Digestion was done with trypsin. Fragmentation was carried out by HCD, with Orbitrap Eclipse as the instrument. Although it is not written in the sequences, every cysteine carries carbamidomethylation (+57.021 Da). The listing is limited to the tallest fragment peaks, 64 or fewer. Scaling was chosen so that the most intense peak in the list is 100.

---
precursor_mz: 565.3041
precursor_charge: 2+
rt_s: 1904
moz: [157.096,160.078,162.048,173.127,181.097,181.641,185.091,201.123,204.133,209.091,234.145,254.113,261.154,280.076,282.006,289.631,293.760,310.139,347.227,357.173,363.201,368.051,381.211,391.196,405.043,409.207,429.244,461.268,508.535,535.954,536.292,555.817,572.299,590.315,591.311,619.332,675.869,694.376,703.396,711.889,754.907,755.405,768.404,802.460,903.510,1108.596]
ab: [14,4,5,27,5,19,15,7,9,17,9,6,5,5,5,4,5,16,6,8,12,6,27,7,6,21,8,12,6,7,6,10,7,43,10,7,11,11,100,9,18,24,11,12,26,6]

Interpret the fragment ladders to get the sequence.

Taking the precursor at m/z 565.3041 with its charge of 2+, we get a neutral mass of 1128.594 Da.

From a start of water plus a proton (19.018), the y ions read from the C-terminal end:
y2 234.145: +215.127 = tentatively K + S, order unknown
y3 347.227: +113.082 = L/I
y4 461.268: +114.041 = N
y5 590.315: +129.047 = E
y6 703.396: +113.081 = L/I
y7 802.460: +99.064 = V
y8 903.510: +101.050 = T
From the last y ion up to MH+: 226.09 = tentatively E + P, order unknown

Putting the steps together: [gap 226.09]TVLENL[gap 215.127]. This is not a full sequence. Mass does not tell L from I, so L stands for either.

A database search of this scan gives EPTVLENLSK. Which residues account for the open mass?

EP weighs 226.095, for the gap of 226.09.
SK weighs 215.127, for the gap of 215.127.
Its calculated mass is 1128.603 Da, and the precursor gives 1128.594.

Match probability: 0.90
Peak identities: 703.396 is y6 | 590.315 is y5 | 173.127 is TV-CO internal | 903.510 is y8 | 409.207 is b4-H2O | 209.091 is b2-H2O | 310.139 is b3-H2O | 802.460 is y7 | 461.268 is y4 | 234.145 is y2 | 357.173 is LEN internal | 572.299 is y5-H2O | 201.123 is TV internal | 347.227 is y3